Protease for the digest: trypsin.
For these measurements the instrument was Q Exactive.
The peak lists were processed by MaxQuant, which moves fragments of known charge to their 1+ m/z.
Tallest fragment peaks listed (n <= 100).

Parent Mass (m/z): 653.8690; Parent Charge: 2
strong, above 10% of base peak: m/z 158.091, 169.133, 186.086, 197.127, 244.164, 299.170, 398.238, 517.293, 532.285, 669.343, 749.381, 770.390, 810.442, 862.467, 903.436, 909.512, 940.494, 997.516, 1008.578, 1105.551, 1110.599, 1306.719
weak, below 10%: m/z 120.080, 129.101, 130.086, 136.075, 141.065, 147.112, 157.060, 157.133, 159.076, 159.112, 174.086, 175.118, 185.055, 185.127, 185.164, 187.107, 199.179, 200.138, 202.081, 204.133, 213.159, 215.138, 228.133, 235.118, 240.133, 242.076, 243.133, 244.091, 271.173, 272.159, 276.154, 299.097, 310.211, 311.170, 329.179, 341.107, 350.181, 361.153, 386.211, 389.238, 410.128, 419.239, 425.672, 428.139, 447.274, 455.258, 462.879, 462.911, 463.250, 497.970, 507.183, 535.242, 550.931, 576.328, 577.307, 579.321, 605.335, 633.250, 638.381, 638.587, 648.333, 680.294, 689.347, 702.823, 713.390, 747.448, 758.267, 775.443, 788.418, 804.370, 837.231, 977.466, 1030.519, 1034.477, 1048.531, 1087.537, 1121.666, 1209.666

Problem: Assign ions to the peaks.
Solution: y1 = 175.118; y4 = 532.285; y5 = 669.343; y6 = 770.390; y8 = 940.494; y9 = 997.516; y10 = 1110.599; y11 = 1209.666; y11++ = 605.335; b2 = 197.127; b3 = 310.211; b7 = 638.381; b8 = 775.443; y1-NH3 = 158.091; a2 = 169.133; a8 = 747.448; p = 1306.719; internal-IGG = 228.133; internal-GLT = 272.159; internal-GGLT = 329.179; imm Y = 136.075

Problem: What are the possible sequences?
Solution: PVIGGLTHPYPR 0.99

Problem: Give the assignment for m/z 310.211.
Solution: m/z 310.211, ion b3, the first 3 residues (PVI), charge 1+.

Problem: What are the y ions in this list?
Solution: y1, y4, y5, y6, y8, y9, y10 and y11.